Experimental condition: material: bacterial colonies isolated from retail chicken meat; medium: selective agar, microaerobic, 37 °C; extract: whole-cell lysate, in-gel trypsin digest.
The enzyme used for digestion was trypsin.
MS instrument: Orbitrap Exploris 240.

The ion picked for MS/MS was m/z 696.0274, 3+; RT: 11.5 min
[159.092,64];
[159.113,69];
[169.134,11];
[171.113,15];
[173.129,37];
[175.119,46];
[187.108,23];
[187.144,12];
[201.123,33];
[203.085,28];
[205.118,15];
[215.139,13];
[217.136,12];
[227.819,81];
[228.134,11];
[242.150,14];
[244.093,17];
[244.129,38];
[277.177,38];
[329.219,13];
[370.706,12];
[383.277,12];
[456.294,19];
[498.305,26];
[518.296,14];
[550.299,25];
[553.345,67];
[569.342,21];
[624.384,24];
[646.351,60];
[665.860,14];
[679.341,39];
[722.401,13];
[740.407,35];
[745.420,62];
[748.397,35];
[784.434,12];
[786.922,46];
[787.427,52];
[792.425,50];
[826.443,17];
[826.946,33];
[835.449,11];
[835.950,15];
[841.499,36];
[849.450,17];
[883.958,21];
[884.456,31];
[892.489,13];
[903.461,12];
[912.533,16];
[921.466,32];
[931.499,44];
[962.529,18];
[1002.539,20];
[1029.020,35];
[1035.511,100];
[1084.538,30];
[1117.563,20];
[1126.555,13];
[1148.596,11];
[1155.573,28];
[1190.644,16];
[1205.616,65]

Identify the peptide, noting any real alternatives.
DRLIAQSGQDAWVQELTR (99%)

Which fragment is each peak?
159.092 (imm. W); 175.119 (y1); 383.277 (int(RLI)); 498.305 (b4); 518.296 (y4); 569.342 (b5); 646.351 (y5); 745.420 (y6); 784.434 (b7); 931.499 (y7); 1002.539 (y8); 1084.538 (b10); 1117.563 (y9); 1155.573 (b11)
Another precursor seems to contribute: SIDLLTPYVQGGK (2+), giving 201.123 (b2); 748.397 (y7); 849.450 (y8); 962.529 (y9); 1190.644 (y11)